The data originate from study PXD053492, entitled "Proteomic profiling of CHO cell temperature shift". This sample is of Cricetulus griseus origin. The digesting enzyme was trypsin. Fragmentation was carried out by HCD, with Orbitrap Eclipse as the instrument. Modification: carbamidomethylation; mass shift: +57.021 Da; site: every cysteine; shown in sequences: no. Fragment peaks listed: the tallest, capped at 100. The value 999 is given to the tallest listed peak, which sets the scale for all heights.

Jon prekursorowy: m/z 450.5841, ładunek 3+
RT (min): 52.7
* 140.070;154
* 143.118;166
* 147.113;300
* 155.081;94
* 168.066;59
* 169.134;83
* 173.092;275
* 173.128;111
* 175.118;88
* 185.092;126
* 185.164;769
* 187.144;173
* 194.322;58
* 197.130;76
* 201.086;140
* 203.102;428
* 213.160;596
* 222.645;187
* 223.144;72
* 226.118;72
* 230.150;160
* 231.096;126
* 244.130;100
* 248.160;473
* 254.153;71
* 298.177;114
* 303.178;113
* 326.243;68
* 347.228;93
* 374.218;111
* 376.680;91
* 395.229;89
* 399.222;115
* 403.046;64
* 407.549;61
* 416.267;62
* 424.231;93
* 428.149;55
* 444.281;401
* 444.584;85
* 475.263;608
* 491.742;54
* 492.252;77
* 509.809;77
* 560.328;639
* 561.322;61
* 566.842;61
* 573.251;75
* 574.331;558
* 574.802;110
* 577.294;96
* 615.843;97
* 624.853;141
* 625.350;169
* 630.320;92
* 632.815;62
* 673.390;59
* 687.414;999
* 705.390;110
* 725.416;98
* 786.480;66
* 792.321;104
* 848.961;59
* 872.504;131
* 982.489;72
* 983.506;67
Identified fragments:
147.113	y1
248.160	y2
395.229	y3
298.177	y5^2+
509.809	y9^2+
560.328	y10^2+
624.853	y11^2+
231.096	b2
230.150	y2-18
615.843	y11-18^2+
203.102	a2
444.584	precursor-18^3+
625.350	y11^2+ M+1
Leading candidate: TETVRPASIFTK (prob. 99%)
Chemical formula: C60H100N16O19 | Intensity explained: 26% | Cleavages seen: 7 of 11 | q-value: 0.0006 | From protein: Carnitine O-palmitoyltransferase 2, mitochondrial (Cpt2, G3GTN3) | Residues: 500-511 | Measured neutral mass: 1348.730 Da | Stretches of unproven order: V4-A7, S8-I9